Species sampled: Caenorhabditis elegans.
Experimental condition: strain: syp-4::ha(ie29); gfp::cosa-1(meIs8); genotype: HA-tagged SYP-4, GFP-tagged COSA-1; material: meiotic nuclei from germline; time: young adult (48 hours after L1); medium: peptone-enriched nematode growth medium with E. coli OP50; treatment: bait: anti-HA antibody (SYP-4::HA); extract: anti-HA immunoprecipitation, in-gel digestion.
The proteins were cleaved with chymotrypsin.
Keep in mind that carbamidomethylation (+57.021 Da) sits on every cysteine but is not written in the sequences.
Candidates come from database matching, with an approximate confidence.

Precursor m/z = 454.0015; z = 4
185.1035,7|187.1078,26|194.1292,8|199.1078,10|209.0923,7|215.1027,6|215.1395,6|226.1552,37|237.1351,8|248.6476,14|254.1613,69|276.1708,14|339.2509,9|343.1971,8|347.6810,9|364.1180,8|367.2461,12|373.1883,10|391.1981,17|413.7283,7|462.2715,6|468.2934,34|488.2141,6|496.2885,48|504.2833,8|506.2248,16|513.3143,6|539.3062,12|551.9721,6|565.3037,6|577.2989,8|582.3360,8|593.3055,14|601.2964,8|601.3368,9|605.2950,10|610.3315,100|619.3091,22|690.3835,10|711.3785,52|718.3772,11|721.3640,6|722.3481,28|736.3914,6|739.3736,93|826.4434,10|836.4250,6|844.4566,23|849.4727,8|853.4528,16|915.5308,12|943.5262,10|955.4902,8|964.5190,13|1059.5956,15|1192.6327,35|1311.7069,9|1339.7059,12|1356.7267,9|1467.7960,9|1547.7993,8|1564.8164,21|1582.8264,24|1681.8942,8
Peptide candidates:
- PRIENEPKLDFKDVL 99%
Formula: C82H133N21O25 | Matched intensity: 76% | Bond coverage: 13 of 14 | Protein match: GMP reductase (gmpr-1, O16294) | Residues: 2-16 | Neutral mass: 1811.977 Da
Identified fragments: y6 736.3914, y7 849.4727, b2 254.1613, b3 367.2461, b4 496.2885, b4^2 248.6476, b5 610.3315, b6 739.3736, b7 836.4250, b8 964.5190, b9^2 539.3062, b10 1192.6327, b11 1339.7059, b12 1467.7960, b13 1582.8264, b14 1681.8942, y6-H2O 718.3772, b2-NH3 237.1351, b5-NH3 593.3055, b6-H2O 721.3640, b6-NH3 722.3481, b9-H2O 1059.5956, b13-H2O 1564.8164, a3 339.2509, a4 468.2934, a5 582.3360, a6 711.3785, a11 1311.7069, int DV-CO 187.1078, int DV 215.1027, int PK 226.1552, int FK 276.1708, int KDV 343.1971, int DFK 391.1981, int KLDF 504.2833, int DFKD 506.2248, int PKLDF 601.3368